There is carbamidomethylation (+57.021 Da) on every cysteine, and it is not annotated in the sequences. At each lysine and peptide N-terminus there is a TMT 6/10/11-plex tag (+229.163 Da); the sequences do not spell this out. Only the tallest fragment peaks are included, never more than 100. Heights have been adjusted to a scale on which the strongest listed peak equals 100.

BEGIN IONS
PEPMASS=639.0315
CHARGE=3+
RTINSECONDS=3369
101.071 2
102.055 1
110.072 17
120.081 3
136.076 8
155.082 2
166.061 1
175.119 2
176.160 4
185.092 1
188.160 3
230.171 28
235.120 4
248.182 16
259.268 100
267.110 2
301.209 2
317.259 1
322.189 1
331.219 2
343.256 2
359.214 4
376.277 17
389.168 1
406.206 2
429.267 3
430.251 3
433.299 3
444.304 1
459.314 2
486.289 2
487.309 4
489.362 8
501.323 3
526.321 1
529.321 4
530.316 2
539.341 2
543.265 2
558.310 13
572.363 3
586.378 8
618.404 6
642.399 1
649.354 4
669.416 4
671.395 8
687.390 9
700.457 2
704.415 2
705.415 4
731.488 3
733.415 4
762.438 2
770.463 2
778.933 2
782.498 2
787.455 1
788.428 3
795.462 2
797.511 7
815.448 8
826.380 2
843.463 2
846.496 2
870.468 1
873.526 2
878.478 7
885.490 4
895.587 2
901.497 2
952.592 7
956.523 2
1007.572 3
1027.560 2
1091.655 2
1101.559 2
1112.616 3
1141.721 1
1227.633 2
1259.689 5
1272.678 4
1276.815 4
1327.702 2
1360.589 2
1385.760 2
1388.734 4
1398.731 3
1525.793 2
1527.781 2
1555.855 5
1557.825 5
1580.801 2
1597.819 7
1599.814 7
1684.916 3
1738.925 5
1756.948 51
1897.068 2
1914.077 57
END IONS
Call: LTGADQPGSQIEIK - 90%
PTMs: only the fixed ones | Formula: C78[13C]8H145N19[15N]2O27 | Precursor error: -5.3 ppm | Matched intensity: 16% | Measured neutral mass: 1914.073 Da
What each peak is: 230.171 -> cleaved tag | 376.277 -> y1 | 687.390 -> b5 | 815.448 -> b6 | 489.362 -> y2 | 618.404 -> y3 | 731.488 -> y4 | 572.363 -> b4 | 501.323 -> b3 | 101.071 -> immonium Q | 343.256 -> b1 | 444.304 -> b2 | 787.455 -> a6 | 102.055 -> immonium E

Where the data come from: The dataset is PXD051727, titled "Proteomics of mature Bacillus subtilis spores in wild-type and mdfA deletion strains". Species sampled: Bacillus subtilis PY79. Spores lysed in 8 M urea, reduced with TCEP, alkylated with chloroacetamide, digested with LysC and trypsin, C18 desalted, TMT10plex labelled, high-pH reversed-phase fractionated into 8 fractions; nano-UPLC C18 with Orbitrap Fusion Lumos HCD data-dependent acquisition. Experimental condition: strain: PY79; material: mature spores; extract: high pH reversed-phase peptide fraction; fraction: 4. The proteins underwent trypsin digestion.